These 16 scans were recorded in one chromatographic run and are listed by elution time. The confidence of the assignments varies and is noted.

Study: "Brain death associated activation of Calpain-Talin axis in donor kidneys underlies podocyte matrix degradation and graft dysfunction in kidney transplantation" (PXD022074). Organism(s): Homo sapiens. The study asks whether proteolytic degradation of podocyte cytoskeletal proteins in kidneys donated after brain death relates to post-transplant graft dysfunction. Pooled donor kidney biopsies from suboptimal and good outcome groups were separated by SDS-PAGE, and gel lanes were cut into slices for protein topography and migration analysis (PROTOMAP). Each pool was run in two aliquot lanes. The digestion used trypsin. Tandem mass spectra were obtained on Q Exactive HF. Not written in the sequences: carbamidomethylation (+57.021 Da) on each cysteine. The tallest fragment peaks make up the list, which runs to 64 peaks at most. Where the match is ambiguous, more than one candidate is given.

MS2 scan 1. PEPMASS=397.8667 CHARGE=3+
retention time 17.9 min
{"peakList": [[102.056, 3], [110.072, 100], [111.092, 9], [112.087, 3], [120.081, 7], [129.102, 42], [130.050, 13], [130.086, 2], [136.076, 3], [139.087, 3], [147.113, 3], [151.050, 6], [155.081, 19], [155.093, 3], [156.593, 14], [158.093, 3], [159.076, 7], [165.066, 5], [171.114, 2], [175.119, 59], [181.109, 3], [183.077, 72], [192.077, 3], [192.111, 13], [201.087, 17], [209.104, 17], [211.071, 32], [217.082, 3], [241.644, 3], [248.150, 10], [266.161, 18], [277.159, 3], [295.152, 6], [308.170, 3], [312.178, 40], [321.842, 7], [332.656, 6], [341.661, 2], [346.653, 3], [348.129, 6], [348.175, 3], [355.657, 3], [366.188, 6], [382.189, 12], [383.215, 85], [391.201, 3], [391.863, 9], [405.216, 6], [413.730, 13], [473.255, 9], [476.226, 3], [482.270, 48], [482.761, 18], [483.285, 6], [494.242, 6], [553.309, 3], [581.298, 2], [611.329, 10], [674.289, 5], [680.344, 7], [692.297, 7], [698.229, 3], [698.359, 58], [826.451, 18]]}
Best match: [+42.0106]-DAHKSEVAHR
Est. probability: 65%
Measured neutral mass: 1190.578 Da
Peak annotations: y1 = 175.119 | y2 = 312.178 | y2²⁺ = 156.593 | y3 = 383.215 | y3²⁺ = 192.111 | y4²⁺ = 241.644 | y5 = 611.329 | y6 = 698.359 | y7 = 826.451 | y7²⁺ = 413.730 | y8³⁺ = 321.842 | b6²⁺ = 355.657 | y1-NH3 = 158.093 | y2-NH3 = 295.152 | y3-NH3 = 366.188 | y6-H2O = 680.344 | y7-NH3²⁺ = 405.216 | y8-H2O²⁺ = 473.255 | b2-H2O = 211.071 | b3-H2O = 348.129 | b4-H2O = 476.226 | b6-H2O = 692.297 | b6-H2O²⁺ = 346.653 | a1 = 130.050 | a2 = 201.087 | precursor-H2O³⁺ = 391.863 | int VA = 171.114 | int AH-CO = 181.109 | int AH = 209.104 | int SE = 217.082 | int HK = 266.161 | int VAH = 308.170 | E immonium = 102.056 | H immonium = 110.072 | R-NH3 immonium = 112.087

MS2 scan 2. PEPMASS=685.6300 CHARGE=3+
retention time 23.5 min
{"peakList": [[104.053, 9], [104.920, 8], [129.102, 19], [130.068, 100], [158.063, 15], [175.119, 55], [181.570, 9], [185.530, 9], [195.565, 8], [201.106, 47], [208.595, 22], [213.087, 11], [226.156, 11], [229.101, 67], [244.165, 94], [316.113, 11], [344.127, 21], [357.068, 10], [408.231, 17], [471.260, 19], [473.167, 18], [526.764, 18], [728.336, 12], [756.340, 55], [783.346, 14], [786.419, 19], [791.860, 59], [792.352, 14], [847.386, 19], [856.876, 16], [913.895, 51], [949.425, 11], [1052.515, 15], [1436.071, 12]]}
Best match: [+26.0157]-MADEAGSEADHEGTHSTKR
Est. probability: 40%
Measured neutral mass: 2053.868 Da
Peak annotations: y1 = 175.119 | y7 = 786.419 | y9 = 1052.515 | y9²⁺ = 526.764 | y14²⁺ = 756.340 | y15²⁺ = 791.860 | y17²⁺ = 913.895 | y18²⁺ = 949.425 | b1 = 158.063 | b2 = 229.101 | b3 = 344.127 | b4 = 473.167 | y15-NH3²⁺ = 783.346 | y16-H2O²⁺ = 847.386 | a1 = 130.068 | a2 = 201.106 | int ADE = 316.113 | M immonium = 104.053

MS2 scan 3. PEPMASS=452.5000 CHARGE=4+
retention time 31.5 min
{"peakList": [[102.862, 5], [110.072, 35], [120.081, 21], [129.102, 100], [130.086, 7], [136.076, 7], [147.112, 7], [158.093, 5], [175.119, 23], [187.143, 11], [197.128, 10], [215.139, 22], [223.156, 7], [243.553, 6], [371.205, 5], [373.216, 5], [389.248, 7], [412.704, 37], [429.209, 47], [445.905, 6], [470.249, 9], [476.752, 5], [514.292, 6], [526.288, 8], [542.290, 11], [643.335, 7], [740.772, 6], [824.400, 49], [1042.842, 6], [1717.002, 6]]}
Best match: [+42.0106]-RTEITIVKPQESAHR
Est. probability: 85%
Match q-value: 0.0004 | Measured neutral mass: 1805.971 Da
Peak annotations: y1 = 175.119 | y4 = 470.249 | y7 = 824.400 | y7²⁺ = 412.704 | y8²⁺ = 476.752 | y9²⁺ = 526.288 | b3 = 429.209 | b4 = 542.290 | b5 = 643.335 | y1-NH3 = 158.093 | int IT-CO = 187.143 | int IT-H2O = 197.128 | int IT = 215.139 | H immonium = 110.072

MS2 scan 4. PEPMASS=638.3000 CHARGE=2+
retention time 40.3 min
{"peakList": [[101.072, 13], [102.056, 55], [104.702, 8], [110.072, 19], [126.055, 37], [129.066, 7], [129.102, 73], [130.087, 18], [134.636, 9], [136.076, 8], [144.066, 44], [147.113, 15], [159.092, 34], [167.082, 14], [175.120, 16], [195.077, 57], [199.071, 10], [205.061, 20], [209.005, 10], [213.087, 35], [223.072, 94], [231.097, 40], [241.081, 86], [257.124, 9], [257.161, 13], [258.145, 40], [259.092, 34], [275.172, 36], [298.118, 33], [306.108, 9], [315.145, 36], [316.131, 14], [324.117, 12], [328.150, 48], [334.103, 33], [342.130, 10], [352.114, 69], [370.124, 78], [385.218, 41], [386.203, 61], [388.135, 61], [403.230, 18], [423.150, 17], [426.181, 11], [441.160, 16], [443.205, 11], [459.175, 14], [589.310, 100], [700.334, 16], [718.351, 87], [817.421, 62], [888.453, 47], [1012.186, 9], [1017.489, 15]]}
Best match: [+42.0106]-ESEAVEWQQK
Est. probability: 90%
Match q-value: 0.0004 | Measured neutral mass: 1274.585 Da
Peak annotations: y1 = 147.113 | y2 = 275.172 | y3 = 403.230 | y4 = 589.310 | y5 = 718.351 | y6 = 817.421 | y7 = 888.453 | y8 = 1017.489 | b2 = 259.092 | b3 = 388.135 | b4 = 459.175 | y1-H2O = 129.102 | y1-NH3 = 130.087 | y2-H2O = 257.161 | y2-NH3 = 258.145 | y3-H2O = 385.218 | y3-NH3 = 386.203 | y5-H2O = 700.334 | b2-H2O = 241.081 | b3-H2O = 370.124 | b4-H2O = 441.160 | a1 = 144.066 | a2 = 231.097 | int QQ = 257.124 | int EW-H2O = 298.118 | int WQ = 315.145 | int EW = 316.131 | int WQQ = 443.205 | Q immonium = 101.072 | E immonium = 102.056 | W immonium = 159.092

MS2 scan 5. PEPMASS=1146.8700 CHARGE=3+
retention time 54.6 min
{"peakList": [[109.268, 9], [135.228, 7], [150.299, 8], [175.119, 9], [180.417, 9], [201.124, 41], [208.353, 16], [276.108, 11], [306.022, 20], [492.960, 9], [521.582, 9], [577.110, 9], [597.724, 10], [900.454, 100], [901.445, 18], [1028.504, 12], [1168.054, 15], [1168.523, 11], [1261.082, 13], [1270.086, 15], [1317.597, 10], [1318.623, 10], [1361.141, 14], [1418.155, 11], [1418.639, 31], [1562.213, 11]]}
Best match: DISSSLN[+0.9840]SLADSNAREFEEESKQPGVSEQQR
Est. probability: 80%
Measured neutral mass: 3437.588 Da
Peak annotations: y1 = 175.119 | y8 = 900.454 | y9 = 1028.504 | y20²⁺ = 1168.054 | y22²⁺ = 1261.082 | y23²⁺ = 1317.597 | y24²⁺ = 1361.141 | y25²⁺ = 1418.639 | y28²⁺ = 1562.213 | b23²⁺ = 1270.086 | b24²⁺ = 1318.623 | a2 = 201.124

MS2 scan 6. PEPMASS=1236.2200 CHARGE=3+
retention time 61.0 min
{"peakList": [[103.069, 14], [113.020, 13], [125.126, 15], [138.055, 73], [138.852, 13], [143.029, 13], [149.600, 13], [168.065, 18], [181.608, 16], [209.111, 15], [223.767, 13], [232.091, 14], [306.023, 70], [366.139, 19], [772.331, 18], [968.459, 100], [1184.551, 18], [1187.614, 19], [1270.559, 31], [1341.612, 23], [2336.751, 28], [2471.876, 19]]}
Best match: STDNAFENPFFKDSFGSSQASVASSQPVSSEMYR selected as M+2
Est. probability: 30%
Lower-ranked matches: STDN[+0.9840]AFENPFFKDSFGSSQASVASSQPVSSEMYR selected as M+1 (10%); STDNAFEN[+0.9840]PFFKDSFGSSQASVASSQPVSSEMYR selected as M+1 (10%)
The 1 Da shift has two readings: isotope or deamidation.
Measured neutral mass: 3705.638 Da (M+2 peak)
Peak annotations, taking the likeliest candidate: y6 = 772.331 | y8 = 968.459 | y12 = 1341.612 | b11 = 1270.559 | int GSS = 232.091

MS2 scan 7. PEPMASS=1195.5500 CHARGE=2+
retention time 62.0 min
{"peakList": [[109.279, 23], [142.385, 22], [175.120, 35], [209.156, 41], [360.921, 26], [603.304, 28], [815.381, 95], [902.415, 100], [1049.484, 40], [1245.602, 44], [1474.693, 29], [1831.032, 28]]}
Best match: DTASDSPAGIDNPVFSPDEALDR selected as M+1
Est. probability: 90%
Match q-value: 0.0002 | Measured neutral mass: 2389.085 Da (M+1 peak)
Peak annotations: y1 = 175.120 | y5 = 603.304 | y7 = 815.381 | y8 = 902.415 | y9 = 1049.484 | y11 = 1245.602

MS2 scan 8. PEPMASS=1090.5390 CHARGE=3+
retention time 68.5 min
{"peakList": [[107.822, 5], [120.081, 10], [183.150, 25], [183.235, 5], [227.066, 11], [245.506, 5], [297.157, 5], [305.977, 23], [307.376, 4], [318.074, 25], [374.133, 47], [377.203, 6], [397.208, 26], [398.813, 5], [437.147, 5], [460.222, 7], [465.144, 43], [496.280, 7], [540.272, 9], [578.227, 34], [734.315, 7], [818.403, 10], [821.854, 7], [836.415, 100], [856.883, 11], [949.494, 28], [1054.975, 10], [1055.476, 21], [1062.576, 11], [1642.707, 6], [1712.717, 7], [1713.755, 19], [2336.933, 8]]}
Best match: [+42.0106]-DCFIIYQGHHGDVGAPIADVILPGAAYTEK
Est. probability: 40%
Measured neutral mass: 3268.595 Da
Peak annotations: y3 = 377.203 | y4 = 540.272 | y8 = 836.415 | y9 = 949.494 | y10 = 1062.576 | b2 = 318.074 | b3 = 465.144 | b4 = 578.227 | b15 = 1712.717 | b15²⁺ = 856.883 | b19²⁺ = 1054.975 | y8-H2O = 818.403 | b12-H2O²⁺ = 734.315 | a3 = 437.147 | int PGAA = 297.157 | int PIAD = 397.208 | F immonium = 120.081 | b19²⁺+i = 1055.476

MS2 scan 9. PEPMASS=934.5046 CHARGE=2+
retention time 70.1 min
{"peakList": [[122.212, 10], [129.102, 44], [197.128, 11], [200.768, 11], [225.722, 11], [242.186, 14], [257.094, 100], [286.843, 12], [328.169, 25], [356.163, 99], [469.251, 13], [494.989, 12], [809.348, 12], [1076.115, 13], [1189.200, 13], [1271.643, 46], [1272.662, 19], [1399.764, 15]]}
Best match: [+27.9949]-MPVIKPDIANWELSVK
Est. probability: 35%
Measured neutral mass: 1866.995 Da
Peak annotations: y11 = 1271.643 | y12 = 1399.764 | b2 = 257.094 | b3 = 356.163 | b4 = 469.251 | y1-H2O = 129.102 | a3 = 328.169 | int PV = 197.128 | int IK = 242.186

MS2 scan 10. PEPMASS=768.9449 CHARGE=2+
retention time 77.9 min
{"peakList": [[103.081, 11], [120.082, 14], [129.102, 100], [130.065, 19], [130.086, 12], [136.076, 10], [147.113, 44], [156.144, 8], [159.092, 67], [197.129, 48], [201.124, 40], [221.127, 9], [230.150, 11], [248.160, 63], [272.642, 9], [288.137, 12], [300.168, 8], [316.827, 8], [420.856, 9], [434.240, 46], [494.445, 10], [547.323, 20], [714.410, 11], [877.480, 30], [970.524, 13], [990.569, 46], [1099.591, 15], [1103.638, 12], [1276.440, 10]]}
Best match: [+26.0157]-LGLKEFYILWTK
Est. probability: 75%
Measured neutral mass: 1535.875 Da
Peak annotations: y1 = 147.113 | y2 = 248.160 | y3 = 434.240 | y4 = 547.323 | y7 = 970.524 | y8 = 1099.591 | b2 = 197.129 | b6 = 714.410 | b7 = 877.480 | b8 = 990.569 | b9 = 1103.638 | y1-H2O = 129.102 | y1-NH3 = 130.086 | y2-H2O = 230.150 | int WT = 288.137 | int LW = 300.168 | F immonium = 120.082 | Y immonium = 136.076 | W immonium = 159.092

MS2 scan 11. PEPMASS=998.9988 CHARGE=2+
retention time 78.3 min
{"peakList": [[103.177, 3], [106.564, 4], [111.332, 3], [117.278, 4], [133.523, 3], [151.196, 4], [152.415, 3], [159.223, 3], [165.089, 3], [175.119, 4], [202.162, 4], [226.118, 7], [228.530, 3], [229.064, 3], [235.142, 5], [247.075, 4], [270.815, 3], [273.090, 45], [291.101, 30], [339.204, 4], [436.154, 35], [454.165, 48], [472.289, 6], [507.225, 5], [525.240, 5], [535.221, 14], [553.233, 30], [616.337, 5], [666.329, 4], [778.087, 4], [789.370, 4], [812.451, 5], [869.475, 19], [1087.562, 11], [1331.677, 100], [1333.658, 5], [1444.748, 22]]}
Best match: [+42.0106]-TM[+15.9949]YVLPFSMGPVGSPLSR
Est. probability: 90%
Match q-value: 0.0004 | Measured neutral mass: 1995.983 Da
Peak annotations: y1 = 175.119 | y4 = 472.289 | y6 = 616.337 | y8 = 812.451 | y9 = 869.475 | y11 = 1087.562 | y13 = 1331.677 | y14 = 1444.748 | b2 = 291.101 | b3 = 454.165 | b4 = 553.233 | b5 = 666.329 | b2-H2O = 273.090 | b3-H2O = 436.154 | b4-H2O = 535.221 | a4 = 525.240

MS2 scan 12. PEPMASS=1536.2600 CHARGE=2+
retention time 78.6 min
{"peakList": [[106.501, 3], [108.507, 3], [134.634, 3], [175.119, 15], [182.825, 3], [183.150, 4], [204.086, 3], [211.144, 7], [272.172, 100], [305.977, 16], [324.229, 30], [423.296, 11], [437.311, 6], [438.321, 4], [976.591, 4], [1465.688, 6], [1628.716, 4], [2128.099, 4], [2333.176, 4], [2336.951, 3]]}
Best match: IPIIVGDYGPMWVYPTSTFDCVVADPR selected as M+3
Est. probability: 60%
Measured neutral mass: 3070.505 Da (M+3 peak)
Peak annotations: y1 = 175.119 | y2 = 272.172 | b2 = 211.144 | b3 = 324.229 | b4 = 437.311 | a2 = 183.150 | int PIIV = 423.296

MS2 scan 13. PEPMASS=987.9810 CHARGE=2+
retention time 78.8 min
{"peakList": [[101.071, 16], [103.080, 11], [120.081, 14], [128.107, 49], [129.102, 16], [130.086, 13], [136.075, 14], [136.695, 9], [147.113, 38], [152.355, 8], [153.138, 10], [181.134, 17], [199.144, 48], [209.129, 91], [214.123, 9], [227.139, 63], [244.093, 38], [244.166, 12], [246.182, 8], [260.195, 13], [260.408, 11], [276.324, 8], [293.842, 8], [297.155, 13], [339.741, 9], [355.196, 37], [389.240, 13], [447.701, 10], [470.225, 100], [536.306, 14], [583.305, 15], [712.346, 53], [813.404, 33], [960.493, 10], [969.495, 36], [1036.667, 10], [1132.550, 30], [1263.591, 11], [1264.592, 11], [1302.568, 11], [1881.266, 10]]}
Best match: [+42.0106]-IAQDLEMYGVNYFEIK
Est. probability: 90%
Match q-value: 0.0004 | Measured neutral mass: 1973.947 Da
Peak annotations: y1 = 147.113 | y2 = 260.195 | y3 = 389.240 | y4 = 536.306 | y6 = 813.404 | y8 = 969.495 | y9 = 1132.550 | y10 = 1263.591 | b2 = 227.139 | b3 = 355.196 | b4 = 470.225 | b5 = 583.305 | b6 = 712.346 | y1-H2O = 129.102 | y1-NH3 = 130.086 | b2-H2O = 209.129 | a1 = 128.107 | a2 = 199.144 | int QD = 244.093 | Q immonium = 101.071 | F immonium = 120.081 | Y immonium = 136.075 | y10+i = 1264.592

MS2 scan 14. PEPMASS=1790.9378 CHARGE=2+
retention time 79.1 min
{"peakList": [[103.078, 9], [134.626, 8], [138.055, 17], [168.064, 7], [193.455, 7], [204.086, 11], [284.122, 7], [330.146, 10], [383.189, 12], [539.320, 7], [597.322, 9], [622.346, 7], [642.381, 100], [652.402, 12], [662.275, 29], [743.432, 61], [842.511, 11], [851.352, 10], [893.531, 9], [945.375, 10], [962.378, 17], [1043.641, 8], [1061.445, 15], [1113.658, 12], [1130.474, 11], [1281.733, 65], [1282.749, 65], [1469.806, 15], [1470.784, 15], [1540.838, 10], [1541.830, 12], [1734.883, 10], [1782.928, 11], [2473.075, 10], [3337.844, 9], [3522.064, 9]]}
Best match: [+42.0106]-ASFANEDGQVSPGSLLLAGAIAGMPAASLVTPADVIK
Est. probability: 35%
Measured neutral mass: 3579.861 Da
Peak annotations: y6 = 642.381 | y7 = 743.432 | y8 = 842.511 | y11 = 1113.658 | y13 = 1281.733 | y15 = 1469.806 | y16 = 1540.838 | b6 = 662.275 | b9 = 962.378 | b10 = 1061.445 | b3-H2O = 330.146 | b9-NH3 = 945.375 | b11-H2O = 1130.474 | int PAD = 284.122 | int PADV = 383.189 | int PAASLV = 539.320 | y16+i = 1541.830

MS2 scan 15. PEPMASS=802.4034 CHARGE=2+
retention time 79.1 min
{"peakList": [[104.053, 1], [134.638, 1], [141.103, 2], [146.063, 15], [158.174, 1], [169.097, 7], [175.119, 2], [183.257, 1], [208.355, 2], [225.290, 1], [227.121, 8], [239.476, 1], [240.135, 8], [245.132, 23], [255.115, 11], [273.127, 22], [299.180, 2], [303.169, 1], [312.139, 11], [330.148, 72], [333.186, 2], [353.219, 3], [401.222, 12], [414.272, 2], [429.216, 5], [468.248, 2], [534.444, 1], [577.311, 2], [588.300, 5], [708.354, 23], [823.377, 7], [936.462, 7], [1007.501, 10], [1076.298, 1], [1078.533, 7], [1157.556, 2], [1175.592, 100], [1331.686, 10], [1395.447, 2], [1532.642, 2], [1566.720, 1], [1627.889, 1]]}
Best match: [+26.0157]-M[+15.9949]VGVPAALDMMLTGR
Est. probability: 85%
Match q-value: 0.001 | Measured neutral mass: 1602.792 Da
Peak annotations: y1 = 175.119 | y3 = 333.186 | y5 = 577.311 | y6 = 708.354 | y7 = 823.377 | y8 = 936.462 | y9 = 1007.501 | y10 = 1078.533 | y11 = 1175.592 | y11²⁺ = 588.300 | y13 = 1331.686 | b2 = 273.127 | b3 = 330.148 | b4 = 429.216 | b2-H2O = 255.115 | b3-H2O = 312.139 | a1 = 146.063 | a2 = 245.132 | a4 = 401.222 | int PA-CO = 141.103 | int PA = 169.097 | int PAA = 240.135 | int VGVP = 353.219 | int PAALD = 468.248 | M immonium = 104.053

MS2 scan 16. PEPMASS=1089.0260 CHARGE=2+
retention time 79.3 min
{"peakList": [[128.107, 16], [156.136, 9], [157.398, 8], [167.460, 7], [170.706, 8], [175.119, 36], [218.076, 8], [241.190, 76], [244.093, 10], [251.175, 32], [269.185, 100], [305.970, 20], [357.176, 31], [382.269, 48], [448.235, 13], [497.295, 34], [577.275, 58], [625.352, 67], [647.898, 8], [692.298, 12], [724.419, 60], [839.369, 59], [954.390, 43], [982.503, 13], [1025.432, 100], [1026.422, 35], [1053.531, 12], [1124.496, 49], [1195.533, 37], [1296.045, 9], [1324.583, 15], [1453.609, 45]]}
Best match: [+42.0106]-ILLDQVEEAVADFDECIR
Est. probability: 90%
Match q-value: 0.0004 | Measured neutral mass: 2176.037 Da
Peak annotations: y1 = 175.119 | y3 = 448.235 | y4 = 577.275 | y5 = 692.298 | y6 = 839.369 | y7 = 954.390 | y8 = 1025.432 | y9 = 1124.496 | y10 = 1195.533 | y11 = 1324.583 | y12 = 1453.609 | b2 = 269.185 | b3 = 382.269 | b4 = 497.295 | b5 = 625.352 | b6 = 724.419 | b8 = 982.503 | b9 = 1053.531 | b2-H2O = 251.175 | a1 = 128.107 | a2 = 241.190 | int DQ = 244.093 | int LDQ = 357.176